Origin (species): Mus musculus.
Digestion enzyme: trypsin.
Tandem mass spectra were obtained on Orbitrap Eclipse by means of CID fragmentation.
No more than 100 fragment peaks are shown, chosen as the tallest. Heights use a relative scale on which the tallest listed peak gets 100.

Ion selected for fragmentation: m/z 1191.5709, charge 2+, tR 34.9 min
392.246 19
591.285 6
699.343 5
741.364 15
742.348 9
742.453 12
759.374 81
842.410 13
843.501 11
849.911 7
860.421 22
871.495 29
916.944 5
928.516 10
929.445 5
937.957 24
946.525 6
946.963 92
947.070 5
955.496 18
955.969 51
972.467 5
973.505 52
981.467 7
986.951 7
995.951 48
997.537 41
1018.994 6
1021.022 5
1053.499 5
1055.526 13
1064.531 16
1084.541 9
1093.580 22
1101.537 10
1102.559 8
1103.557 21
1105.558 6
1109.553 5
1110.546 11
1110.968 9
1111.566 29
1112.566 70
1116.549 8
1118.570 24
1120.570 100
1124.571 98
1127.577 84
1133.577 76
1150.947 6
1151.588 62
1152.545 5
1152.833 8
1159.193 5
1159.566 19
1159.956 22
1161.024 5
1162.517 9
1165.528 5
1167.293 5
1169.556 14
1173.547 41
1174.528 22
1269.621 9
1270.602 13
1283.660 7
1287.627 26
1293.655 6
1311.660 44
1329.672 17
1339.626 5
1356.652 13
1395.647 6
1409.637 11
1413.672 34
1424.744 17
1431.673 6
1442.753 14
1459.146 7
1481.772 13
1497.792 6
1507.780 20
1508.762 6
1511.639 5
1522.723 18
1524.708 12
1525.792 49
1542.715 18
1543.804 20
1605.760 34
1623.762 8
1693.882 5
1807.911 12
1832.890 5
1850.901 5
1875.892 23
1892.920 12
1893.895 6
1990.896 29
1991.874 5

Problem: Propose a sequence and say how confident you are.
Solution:
  (+304.21)-SPPREGS(+79.97)QGELTPANSQSR | 0.99

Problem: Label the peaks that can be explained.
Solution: b1 392.246 | y5 591.285 | y7-H2O 741.364 | y7-NH3 742.348 | b4 742.453 | y7 759.374 | y8-H2O 842.410 | a5 843.501 | y16-H3PO4^2 849.911 | y8 860.421 | b5 871.495 | b6 928.516 | y18-H3PO4^2 946.963 | y9-H2O 955.496 | y9 973.505 | y18-H2O^2 986.951 | y18^2 995.951 | b7-H3PO4 997.537 | b18-H3PO4^2 1055.526 | y10-H2O 1084.541 | y11 1159.566 | y12-H2O 1269.621 | y12-NH3 1270.602 | y12 1287.627 | b10-H3PO4 1311.660 | y13-H3PO4 1356.652 | b10 1409.637 | y14-H3PO4 1413.672 | b11-H3PO4 1424.744 | y14 1511.639 | b11 1522.723 | b12-H3PO4 1525.792 | y15-H3PO4 1542.715 | b12-H2O 1605.760 | b12 1623.762 | b14-H3PO4 1693.882 | b15-H3PO4 1807.911 | y18-H3PO4 1892.920 | y18 1990.896

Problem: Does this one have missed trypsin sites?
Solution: Cleavage did not occur after R4; the total is 1.

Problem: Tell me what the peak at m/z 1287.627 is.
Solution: m/z 1287.627 represents y12, namely the last 12 residues (QGELTPANSQSR), charge 1+.

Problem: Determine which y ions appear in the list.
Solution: y5, y7, y8, y9, y11, y12, y14 and y18.